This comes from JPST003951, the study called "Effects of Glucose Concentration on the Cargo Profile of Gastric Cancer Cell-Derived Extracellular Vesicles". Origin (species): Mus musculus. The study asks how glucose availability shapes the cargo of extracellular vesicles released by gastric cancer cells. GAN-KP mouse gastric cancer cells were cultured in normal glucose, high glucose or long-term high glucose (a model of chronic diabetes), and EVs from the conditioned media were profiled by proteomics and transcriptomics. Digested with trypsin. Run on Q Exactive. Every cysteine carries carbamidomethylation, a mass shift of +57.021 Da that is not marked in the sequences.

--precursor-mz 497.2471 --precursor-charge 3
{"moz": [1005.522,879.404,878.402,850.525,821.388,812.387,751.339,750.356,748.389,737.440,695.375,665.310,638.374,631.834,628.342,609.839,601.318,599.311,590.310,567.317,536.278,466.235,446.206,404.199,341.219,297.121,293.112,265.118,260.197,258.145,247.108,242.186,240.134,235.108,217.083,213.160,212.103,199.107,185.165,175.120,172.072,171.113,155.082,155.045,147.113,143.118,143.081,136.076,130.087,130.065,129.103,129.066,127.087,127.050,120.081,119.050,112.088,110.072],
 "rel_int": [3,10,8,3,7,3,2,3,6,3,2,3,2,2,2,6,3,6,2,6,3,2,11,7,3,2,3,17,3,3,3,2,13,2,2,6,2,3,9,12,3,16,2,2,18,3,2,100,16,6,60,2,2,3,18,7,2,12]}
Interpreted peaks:
120.081  imm(F)
129.103  y1-H2O+
130.087  y1-NH3+
136.076  imm(Y)
147.113  y1+
240.134  int(EK-H2O)
242.186  y2-H2O+
258.145  int(EK)
260.197  y2+
265.118  a2+
293.112  b2+
404.199  b6-H2O++
536.278  y4+
590.310  y9-H2O++
599.311  y9++
601.318  y5-CH4SO+
665.310  y5+
748.389  y6-CH4SO+
812.387  y6+
1005.522  y8-CH4SO+
Proposed peptides:
  YEKEKFEEM(ox)IK 0.99
Mods: oxidation on M9 | Formula: C67H104N14O22S | Monoisotopic mass: 1488.7170 Da | Precursor error: +1.6 ppm | Intensity explained: 62% | Bond coverage: 6 of 10 | Protein: T-complex protein 1 subunit epsilon (Cct5, P80316) | Residues: 280-290 | Species: Mus musculus | Neutral mass: 1488.719 Da | Order taken from the database: Y1-E2, K3-K5, E8-M9